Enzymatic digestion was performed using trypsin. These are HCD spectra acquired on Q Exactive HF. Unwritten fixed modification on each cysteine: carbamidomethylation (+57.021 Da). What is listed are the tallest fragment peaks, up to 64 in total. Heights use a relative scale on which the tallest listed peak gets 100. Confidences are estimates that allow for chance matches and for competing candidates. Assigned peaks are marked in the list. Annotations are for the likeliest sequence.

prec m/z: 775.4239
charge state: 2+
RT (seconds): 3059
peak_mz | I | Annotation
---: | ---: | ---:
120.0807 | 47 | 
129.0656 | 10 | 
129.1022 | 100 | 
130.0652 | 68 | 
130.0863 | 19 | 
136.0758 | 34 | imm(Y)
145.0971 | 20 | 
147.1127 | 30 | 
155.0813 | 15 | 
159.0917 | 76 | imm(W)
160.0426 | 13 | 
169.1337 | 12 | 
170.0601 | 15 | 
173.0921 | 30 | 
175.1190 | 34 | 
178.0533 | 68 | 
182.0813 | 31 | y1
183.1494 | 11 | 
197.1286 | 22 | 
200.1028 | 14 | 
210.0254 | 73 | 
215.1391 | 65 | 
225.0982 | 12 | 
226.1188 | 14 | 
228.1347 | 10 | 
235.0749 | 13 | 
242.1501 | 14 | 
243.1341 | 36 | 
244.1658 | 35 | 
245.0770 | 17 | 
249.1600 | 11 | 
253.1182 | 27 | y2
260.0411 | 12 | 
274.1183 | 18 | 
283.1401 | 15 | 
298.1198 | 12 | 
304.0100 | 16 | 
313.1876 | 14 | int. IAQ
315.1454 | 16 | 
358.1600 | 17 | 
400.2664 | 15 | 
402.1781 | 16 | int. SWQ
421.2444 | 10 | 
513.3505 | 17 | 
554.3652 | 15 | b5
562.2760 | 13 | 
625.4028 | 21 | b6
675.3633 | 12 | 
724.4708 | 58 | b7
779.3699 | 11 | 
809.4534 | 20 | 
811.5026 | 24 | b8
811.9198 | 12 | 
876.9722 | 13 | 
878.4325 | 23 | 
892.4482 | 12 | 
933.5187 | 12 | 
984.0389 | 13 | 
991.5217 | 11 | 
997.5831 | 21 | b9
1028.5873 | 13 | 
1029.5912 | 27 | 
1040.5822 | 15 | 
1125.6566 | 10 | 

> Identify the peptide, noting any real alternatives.
KIAQLAVSWQATAY
Confidence: high